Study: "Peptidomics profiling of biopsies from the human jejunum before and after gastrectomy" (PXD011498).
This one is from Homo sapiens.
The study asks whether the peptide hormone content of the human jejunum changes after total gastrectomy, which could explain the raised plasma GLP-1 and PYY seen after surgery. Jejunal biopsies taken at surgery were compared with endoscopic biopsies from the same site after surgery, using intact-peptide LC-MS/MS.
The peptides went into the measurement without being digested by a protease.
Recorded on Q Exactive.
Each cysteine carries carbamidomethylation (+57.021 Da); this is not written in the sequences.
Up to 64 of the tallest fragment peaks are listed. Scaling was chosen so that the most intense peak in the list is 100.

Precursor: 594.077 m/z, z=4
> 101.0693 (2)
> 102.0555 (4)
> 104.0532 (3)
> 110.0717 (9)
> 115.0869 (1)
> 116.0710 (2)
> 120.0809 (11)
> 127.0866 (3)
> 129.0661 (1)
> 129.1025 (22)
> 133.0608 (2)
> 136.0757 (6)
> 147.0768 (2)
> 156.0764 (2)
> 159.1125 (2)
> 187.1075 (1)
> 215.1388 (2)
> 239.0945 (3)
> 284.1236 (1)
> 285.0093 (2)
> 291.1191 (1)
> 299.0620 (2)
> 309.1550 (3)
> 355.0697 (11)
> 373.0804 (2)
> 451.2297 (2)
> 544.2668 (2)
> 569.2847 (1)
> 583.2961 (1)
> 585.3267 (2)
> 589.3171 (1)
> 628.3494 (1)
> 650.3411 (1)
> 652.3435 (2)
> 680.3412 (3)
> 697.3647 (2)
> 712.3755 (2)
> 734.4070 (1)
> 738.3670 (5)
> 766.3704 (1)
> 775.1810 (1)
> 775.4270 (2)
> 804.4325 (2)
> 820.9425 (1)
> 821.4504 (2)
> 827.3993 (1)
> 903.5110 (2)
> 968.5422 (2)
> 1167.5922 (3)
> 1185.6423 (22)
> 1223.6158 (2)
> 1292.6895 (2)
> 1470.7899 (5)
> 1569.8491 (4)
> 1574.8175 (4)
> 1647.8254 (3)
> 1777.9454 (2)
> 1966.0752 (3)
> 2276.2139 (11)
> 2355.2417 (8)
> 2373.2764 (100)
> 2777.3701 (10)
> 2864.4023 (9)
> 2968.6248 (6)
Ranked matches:
1. PGELAKHAVSEGTKAVTKYTSAK: highly likely, 90%
Mods: none | Theoretical neutral mass: 2372.2700 Da | Explained intensity: 53% | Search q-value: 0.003 | Precursor neutral mass: 2372.279 Da | Stretches of unproven order: G2-E3, L4-K6, S10-K14, A15-K18, Y19-K23
Fragment ions: 102.0555 imm(E), 110.0717 imm(H), 127.0866 a(2), 129.1025 y(1)-H2O, 136.0757 imm(Y), 284.1236 b(3), 569.2847 y(5), 804.4325 b(8), 820.9425 y(16)^2+, 821.4504 y(16)^2+ isotope, 903.5110 b(9), 968.5422 y(9), 1470.7899 y(14), 1569.8491 y(15), 1777.9454 y(17), 2276.2139 y(22), 2373.2764 precursor